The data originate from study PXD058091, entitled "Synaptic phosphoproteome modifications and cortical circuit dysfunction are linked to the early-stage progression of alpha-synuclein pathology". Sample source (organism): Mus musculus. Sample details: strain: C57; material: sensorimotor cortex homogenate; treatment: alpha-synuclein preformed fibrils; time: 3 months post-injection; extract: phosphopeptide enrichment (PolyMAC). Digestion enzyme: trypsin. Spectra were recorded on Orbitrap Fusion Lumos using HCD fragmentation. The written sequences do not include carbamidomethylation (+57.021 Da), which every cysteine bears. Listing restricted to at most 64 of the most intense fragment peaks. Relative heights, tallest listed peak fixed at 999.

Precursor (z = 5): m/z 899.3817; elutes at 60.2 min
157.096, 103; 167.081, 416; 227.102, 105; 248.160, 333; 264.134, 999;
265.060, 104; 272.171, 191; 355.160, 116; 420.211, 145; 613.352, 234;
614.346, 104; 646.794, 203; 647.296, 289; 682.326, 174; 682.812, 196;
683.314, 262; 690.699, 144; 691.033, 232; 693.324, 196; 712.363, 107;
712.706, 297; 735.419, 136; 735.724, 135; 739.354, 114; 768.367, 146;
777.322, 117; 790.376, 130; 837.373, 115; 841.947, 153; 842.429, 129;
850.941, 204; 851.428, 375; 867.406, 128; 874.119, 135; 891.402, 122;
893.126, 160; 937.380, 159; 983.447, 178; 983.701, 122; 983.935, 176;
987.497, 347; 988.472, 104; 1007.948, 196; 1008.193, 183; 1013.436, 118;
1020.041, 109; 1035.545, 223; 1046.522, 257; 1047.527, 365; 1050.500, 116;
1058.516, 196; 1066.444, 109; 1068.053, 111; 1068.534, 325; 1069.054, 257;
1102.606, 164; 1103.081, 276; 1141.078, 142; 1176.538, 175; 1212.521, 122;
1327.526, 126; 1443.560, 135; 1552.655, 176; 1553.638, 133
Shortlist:
#1 MAS[Phospho]PPPSGPPSAAHTPFHQS[Phospho]PVEEKSEPQDFQEDSWGDTK	15%
#2 MASPPPSGPPSAAHT[Phospho]PFHQS[Phospho]PVEEKSEPQDFQEDSWGDTK	10%
#3 MASPPPS[Phospho]GPPSAAHTPFHQS[Phospho]PVEEKSEPQDFQEDSWGDTK	5%
#4 MASPPPSGPPS[Phospho]AAHTPFHQS[Phospho]PVEEKSEPQDFQEDSWGDTK	5%
#5 anything else	65%
Localization is not certain.
Observed mass: 4491.872 Da
Peak labels (top candidate):
248.16,y2+
420.21,y4+
693.32,y6+
937.38,y8+
988.47,b11-H3PO4+
1013.44,y17++
1212.52,y10+
1327.53,y11+
1552.66,y13+